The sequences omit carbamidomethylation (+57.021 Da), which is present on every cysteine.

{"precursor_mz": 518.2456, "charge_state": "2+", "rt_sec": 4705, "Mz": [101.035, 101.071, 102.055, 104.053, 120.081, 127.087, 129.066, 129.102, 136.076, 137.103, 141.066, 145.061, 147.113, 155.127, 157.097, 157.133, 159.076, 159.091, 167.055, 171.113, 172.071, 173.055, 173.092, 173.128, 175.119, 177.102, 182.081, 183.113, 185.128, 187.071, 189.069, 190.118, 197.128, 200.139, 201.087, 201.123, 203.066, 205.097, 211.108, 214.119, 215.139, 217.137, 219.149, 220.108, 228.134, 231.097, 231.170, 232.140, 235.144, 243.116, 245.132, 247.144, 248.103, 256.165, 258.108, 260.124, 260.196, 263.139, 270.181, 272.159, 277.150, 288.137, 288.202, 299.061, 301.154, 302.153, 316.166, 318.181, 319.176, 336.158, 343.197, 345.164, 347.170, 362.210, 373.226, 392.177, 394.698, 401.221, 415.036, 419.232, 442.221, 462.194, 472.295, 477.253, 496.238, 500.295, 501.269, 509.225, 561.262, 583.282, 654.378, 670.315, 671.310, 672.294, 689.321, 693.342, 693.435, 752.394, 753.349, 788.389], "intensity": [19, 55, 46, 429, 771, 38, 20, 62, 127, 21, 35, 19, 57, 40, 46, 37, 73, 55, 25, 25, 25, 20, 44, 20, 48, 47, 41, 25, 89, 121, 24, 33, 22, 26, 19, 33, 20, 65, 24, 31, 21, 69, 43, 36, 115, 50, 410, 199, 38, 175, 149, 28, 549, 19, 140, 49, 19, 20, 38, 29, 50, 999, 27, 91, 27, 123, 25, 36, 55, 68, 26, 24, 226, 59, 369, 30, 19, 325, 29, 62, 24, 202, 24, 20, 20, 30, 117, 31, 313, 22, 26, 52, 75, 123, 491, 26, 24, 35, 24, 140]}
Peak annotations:
mz,ion
175.119,y1 +R
232.140,y2 +G
462.194,y4 +DD
561.262,y5 +V
345.164,y6++ +Q
788.389,y7 +V
394.698,y7++
101.035,b1 +(+43.01)-G
248.103,b2 +F
347.170,b3 +V
689.321,b6 +QVD
336.158,y6-H2O++
671.310,b6-H2O
672.294,b6-NH3
220.108,a2
319.176,a3
101.071,imm(Q)
120.081,imm(F)
Best hit: (+43.01)-GFVQVDDGR - firm
Chemical formula: C43H66N14O16
Mass error: -1.4 ppm
Matched intensity: 36%
Protein: Arginine--tRNA ligase, cytoplasmic (RARS1, P54136)
Location: 353-361
Species: Homo sapiens

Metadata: Origin (species): Homo sapiens. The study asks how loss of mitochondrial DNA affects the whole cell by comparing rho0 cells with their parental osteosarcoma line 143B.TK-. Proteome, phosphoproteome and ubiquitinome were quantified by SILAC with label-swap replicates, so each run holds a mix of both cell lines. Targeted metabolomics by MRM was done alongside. Conditions of this sample: material: cells; strain: 143B.TK- and its rho0 derivative (mixed); method: SILAC labelling, Q Exactive; silac mix: rho0 cells versus parental 143B.TK- cells. Digestion was done with trypsin. Tandem mass spectra were obtained by HCD.